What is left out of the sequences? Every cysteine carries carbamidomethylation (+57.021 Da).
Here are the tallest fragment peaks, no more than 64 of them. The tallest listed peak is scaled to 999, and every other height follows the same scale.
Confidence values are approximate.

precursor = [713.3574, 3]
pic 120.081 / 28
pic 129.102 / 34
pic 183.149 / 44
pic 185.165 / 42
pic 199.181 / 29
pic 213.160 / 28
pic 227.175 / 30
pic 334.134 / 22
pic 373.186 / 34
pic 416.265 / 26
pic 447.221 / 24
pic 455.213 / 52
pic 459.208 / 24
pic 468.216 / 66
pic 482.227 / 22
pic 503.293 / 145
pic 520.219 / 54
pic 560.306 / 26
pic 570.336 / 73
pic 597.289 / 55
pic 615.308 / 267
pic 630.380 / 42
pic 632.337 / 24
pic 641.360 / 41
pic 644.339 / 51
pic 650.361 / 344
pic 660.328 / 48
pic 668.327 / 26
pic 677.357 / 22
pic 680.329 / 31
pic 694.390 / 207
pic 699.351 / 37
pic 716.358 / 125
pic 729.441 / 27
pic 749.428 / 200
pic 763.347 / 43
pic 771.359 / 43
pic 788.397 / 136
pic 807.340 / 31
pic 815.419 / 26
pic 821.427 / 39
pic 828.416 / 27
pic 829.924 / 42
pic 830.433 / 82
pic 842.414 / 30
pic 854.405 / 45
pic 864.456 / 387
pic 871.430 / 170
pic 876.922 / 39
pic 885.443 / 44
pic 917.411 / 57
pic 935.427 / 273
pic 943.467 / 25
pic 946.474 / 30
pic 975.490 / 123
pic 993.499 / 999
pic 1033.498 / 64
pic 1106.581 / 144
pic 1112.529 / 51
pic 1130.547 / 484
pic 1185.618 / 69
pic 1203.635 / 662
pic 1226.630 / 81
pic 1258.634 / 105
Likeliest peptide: ATDKPFQM(ox)PIEDVFSIAGR
Chance of being right: 99%
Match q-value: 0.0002; Protein match: Elongation factor Tu (PPAR00522_LOCUS2079, A0A7S0UPJ5); Residues: 239-257; Precursor neutral mass: 2137.050 Da; Order not shown by the fragments: A1-F6, I16-R19
Fragment assignments:
imm. F: 120.08
internal-PFQ: 373.19
y4: 416.27
internal-PIED: 455.21
b8-H2O²⁺: 459.21
b8²⁺: 468.22
y5: 503.29
internal-PFQM(ox): 520.22
a6: 632.34
y6: 650.36
b6: 660.33
y7: 749.43
b7-NH3: 771.36
b7: 788.40
y8: 864.46
b8-CH4SO: 871.43
b8-H2O: 917.41
b8: 935.43
y9-H2O: 975.49
y9: 993.50
y10: 1106.58
y11-H2O: 1185.62
y11: 1203.64
Probably co-isolated: YLADNKVLFEGILLKPSMVTPGAENK (4+, m/z 712.64): y6 615.31, y7 716.36, y8 815.42, y10 1033.50, y11 1130.55

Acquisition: Sample from Polytomella sp. SAG 198.80. The sample: strain: SAG 198.80; material: cells; medium: HBP medium with butyrate (1 gC/L); time: exponential growth phase. The protease here was trypsin. Data acquired on Q Exactive HF.